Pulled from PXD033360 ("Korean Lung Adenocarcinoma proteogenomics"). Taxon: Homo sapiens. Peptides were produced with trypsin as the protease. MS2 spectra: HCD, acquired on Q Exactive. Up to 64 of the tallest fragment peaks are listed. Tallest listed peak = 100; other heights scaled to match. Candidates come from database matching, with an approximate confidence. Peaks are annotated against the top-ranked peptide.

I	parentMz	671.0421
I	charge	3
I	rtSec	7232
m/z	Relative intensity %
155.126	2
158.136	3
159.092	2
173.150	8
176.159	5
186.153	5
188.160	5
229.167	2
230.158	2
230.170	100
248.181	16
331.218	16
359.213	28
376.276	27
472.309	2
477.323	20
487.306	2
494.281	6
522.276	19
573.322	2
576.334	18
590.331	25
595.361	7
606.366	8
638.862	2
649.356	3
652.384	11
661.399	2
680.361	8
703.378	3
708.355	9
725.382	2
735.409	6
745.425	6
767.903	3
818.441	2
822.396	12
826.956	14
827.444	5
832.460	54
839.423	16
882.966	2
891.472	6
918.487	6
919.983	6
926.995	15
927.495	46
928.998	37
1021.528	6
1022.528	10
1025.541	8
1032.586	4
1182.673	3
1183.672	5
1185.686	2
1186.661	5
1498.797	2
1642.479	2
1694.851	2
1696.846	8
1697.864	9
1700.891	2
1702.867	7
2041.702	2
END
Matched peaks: y1 376.276, y2 477.323, y3 606.366, y4 735.409, y5 832.460, y6^2 595.361, y7^2 652.384, y8^2 745.425, y9^2 826.956, b1 359.213, b2 522.276, b3 708.355, b4 822.396, b5^2 590.331, b6^2 638.862, b7^2 703.378, b8^2 767.903, y2-H2O^2 230.158, y9-NH3^2 818.441, a1 331.218, a2 494.281, a3 680.361, NK[TMT6plex] internal 472.309, W immonium 159.092, whole tag 230.170
Candidates, best first:
#1 [TMT6plex]-EYWNK[TMT6plex]PEETK[TMT6plex] [secure]
PTMs: a TMT 6/10/11-plex tag on the N-terminus, a TMT 6/10/11-plex tag on K5 and a TMT 6/10/11-plex tag on K10; Formula: C84[13C]12H146N17[15N]3O26; Calculated mass: 2010.1031 Da; Intensity explained: 57%; Neutral mass: 2010.104 Da